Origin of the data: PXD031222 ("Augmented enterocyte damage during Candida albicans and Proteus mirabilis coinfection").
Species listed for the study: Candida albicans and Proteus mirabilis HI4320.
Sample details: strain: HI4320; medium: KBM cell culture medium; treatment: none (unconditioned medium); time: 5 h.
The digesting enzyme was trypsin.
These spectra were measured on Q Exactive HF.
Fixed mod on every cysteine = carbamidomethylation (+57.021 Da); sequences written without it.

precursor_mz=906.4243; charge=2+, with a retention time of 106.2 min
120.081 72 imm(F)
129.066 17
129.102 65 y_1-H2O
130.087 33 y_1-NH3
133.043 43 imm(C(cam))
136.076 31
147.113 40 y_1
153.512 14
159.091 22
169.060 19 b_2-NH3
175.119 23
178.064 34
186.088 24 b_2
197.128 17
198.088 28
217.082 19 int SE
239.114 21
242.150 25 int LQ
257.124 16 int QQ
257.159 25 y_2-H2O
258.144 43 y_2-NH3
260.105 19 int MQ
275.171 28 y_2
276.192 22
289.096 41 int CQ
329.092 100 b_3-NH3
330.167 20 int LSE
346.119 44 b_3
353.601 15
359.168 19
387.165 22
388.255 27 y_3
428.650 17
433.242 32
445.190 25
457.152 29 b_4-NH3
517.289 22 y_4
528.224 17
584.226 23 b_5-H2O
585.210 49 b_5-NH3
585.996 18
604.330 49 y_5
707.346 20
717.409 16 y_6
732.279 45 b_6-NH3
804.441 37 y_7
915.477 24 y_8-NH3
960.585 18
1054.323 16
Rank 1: QGCQQFMQSLSELQK
Certainty: very high, 99%
Other contenders: nothing close
Elemental formula: C75H122N22O26S2
Theoretical neutral mass: 1810.8342 Da
Precursor mass error: -0.1 ppm
Bonds covered: 9 of 14
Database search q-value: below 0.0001
Protein match: Peroxidase (PMI1836, B4EZS4)
Location: 32-46
Taxon: Proteus mirabilis
Observed mass: 1810.834 Da
Residues the ladder does not order: Q1-G2, Q4-Q8